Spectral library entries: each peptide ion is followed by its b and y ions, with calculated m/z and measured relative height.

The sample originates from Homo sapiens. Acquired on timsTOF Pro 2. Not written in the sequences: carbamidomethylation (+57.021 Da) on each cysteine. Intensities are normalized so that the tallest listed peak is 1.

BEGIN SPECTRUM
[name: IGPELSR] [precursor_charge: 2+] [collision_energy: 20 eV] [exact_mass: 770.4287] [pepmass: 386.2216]
    m/z (Th)    intensity        label
======================================
     268.166        0.582           b3
     375.235        0.429           y3
     397.208        0.504           b4
     504.278        1.000           y4
     510.292        0.371           b5
     658.352        0.294           y6
END SPECTRUM

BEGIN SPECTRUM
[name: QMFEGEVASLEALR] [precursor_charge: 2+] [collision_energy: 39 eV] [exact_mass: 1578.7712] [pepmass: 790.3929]
    m/z (Th)    intensity        label
======================================
     260.106        0.205           b2
     359.240        0.195           y3
     407.175        0.203           b3
     488.283        0.203           y4
     536.217        0.086           b4
     593.239        0.121           b5
     601.367        0.381           y5
     688.399        0.260           y6
     722.281        0.163           b6
     759.436        1.000           y7
     821.350        0.205           b7
     858.504        0.418           y8
     979.419        0.167           b9
     987.547        0.358           y9
    1044.568        0.456          y10
    1173.611        0.151          y11
    1320.679        0.245          y12
    1451.720        0.105          y13
END SPECTRUM

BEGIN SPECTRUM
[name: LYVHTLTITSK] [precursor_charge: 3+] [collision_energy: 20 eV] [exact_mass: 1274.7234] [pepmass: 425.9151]
    m/z (Th)    intensity        label
======================================
     234.145        0.521           y2
     277.155        0.359           b2
     335.193        0.249           y3
     364.211        0.500         b6²⁺
     382.232        0.299         y7²⁺
     414.734        0.260         b7²⁺
     448.277        0.156           y4
     450.761        0.704         y8²⁺
     500.295        0.938         y9²⁺
     513.282        0.219           b4
     549.324        0.251           y5
     565.316        0.226        b10²⁺
     581.827        1.000        y10²⁺
     614.330        0.281           b5
     662.408        0.226           y6
     727.414        0.262           b6
     763.456        0.253           y7
     828.461        0.323           b7
     900.515        0.118           y8
END SPECTRUM

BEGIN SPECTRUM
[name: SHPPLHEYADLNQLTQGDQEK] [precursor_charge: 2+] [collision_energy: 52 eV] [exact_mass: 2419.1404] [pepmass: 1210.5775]
    m/z (Th)    intensity        label
======================================
     404.214        1.000           y3
     576.262        0.420           y5
     669.347        0.369           b6
     961.453        0.338           b8
    1147.517        0.529          b10
    1273.638        0.726          y11
END SPECTRUM

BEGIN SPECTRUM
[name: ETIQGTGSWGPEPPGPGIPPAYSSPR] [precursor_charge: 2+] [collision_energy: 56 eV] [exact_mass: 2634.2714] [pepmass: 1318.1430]
    m/z (Th)    intensity        label
======================================
     609.299        0.599           y5
     777.389        0.469           y7
     874.442        0.619           y8
     960.442        0.640           b9
    1198.621        0.612          y12
    1392.727        1.000          y14
END SPECTRUM

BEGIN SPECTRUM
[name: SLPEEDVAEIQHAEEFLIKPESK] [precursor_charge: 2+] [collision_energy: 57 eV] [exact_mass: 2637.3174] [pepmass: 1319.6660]
    m/z (Th)    intensity        label
======================================
     460.240        0.719           y4
     588.335        0.331           y5
     701.419        0.878           y6
     770.357        0.453           b7
     814.503        1.000           y7
     841.394        0.619           b8
     970.436        0.611           b9
END SPECTRUM

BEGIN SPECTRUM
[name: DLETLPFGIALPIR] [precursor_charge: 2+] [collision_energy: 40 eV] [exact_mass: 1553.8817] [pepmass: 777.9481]
    m/z (Th)    intensity        label
======================================
     229.118        0.343           b2
     358.161        0.399           b3
     385.256        0.587           y3
     459.209        0.364           b4
     498.340        0.246           y4
     569.377        0.258           y5
     572.293        0.411           b5
     669.345        0.136           b6
     682.461        0.336           y6
     739.482        0.486           y7
     886.551        0.258           y8
     983.604        1.000           y9
     986.519        0.157           b9
    1057.556        0.082          b10
    1096.688        0.197          y10
    1197.735        0.146          y11
END SPECTRUM

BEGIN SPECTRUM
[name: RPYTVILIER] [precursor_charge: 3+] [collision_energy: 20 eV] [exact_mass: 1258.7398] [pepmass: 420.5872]
    m/z (Th)    intensity        label
======================================
     254.161        0.427           b2
     304.162        0.243           y2
     322.211        0.239         y5²⁺
     365.716        0.371         b6²⁺
     417.224        0.239           b3
     417.246        0.584           y3
     422.258        0.321         b7²⁺
     518.272        0.601           b4
     530.330        0.894           y4
     617.341        1.000           b5
     643.414        0.872           y5
     730.425        0.796           b6
     742.482        0.178           y6
     843.509        0.224           b7
     843.530        0.135           y7
END SPECTRUM